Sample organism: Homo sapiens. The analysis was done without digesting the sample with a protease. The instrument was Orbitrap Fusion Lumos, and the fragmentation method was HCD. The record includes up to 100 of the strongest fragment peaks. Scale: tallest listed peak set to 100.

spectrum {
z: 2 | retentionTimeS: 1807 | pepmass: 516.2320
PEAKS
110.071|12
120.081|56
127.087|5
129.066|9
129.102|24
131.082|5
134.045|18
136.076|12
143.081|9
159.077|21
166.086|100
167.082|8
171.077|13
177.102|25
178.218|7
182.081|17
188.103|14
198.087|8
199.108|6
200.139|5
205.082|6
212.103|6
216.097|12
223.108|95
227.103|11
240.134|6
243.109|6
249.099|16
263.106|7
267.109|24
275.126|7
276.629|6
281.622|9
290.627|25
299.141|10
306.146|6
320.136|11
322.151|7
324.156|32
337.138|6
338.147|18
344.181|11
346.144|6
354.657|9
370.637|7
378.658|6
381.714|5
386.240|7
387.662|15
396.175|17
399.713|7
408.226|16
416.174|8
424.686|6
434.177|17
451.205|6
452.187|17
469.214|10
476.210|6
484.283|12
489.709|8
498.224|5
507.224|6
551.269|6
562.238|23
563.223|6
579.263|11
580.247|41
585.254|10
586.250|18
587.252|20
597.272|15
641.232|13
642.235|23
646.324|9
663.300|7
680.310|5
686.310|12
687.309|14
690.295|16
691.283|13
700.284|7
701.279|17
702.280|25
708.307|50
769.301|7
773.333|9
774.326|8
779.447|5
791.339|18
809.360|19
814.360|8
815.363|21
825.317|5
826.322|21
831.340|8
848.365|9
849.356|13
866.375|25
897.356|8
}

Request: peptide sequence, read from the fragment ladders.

The 2+ precursor ion, m/z 516.2320, has neutral mass 1030.449 Da.

The y ladder begins at 19.018 (water plus a proton) and is read from the C-terminus:
y1 166.086: +147.068 = F
y2 223.108: +57.022 = G
y3 324.156: +101.048 = T
From: last y ion; to: whole peptide (MH+); difference: 707.30 = unidentified residues

b ladder as read from the N-terminus, with a proton (1.007) as the base:
b2 267.109: +266.102 = a gap that fits E + H (order open)
b3 338.147: +71.038 = A
b4 452.187: +114.040 = N
b5 580.247: +128.060 = Q
b6 708.307: +128.060 = Q
b7 809.360: +101.053 = T
b8 866.375: +57.015 = G
Remainder from the last b ion to MH+ minus water: 147.07 = F

What the steps support is (266.102 Da)ANQQTGF; they leave the rest open.

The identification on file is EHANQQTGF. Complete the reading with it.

EH accounts for the 266.102 gap (calc. 266.102).
The peptide's calculated mass is 1030.447 Da.

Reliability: 0.99
Fragment assignments: 166.086 y1 +F, 223.108 y2 +G, 324.156 y3 +T, 267.109 b2 +EH, 338.147 b3 +A, 452.187 b4 +N, 580.247 b5 +Q, 290.627 b5²⁺, 708.307 b6 +Q, 354.657 b6²⁺, 809.360 b7 +T, 866.375 b8 +G, 306.146 y3-H2O, 249.099 b2-H2O, 320.136 b3-H2O, 434.177 b4-H2O, 562.238 b5-H2O, 563.223 b5-NH3, 281.622 b5-H2O²⁺, 690.295 b6-H2O, 691.283 b6-NH3, 346.144 b6-NH3²⁺, 791.339 b7-H2O, 396.175 b7-H2O²⁺, 848.365 b8-H2O, 849.356 b8-NH3, 424.686 b8-H2O²⁺, 680.310 a6, 507.224 precursor-H2O²⁺, 131.082 TG-CO internal, 159.077 TG internal, 243.109 NQ internal, 451.205 HANQ internal, 110.071 imm H, 120.081 imm F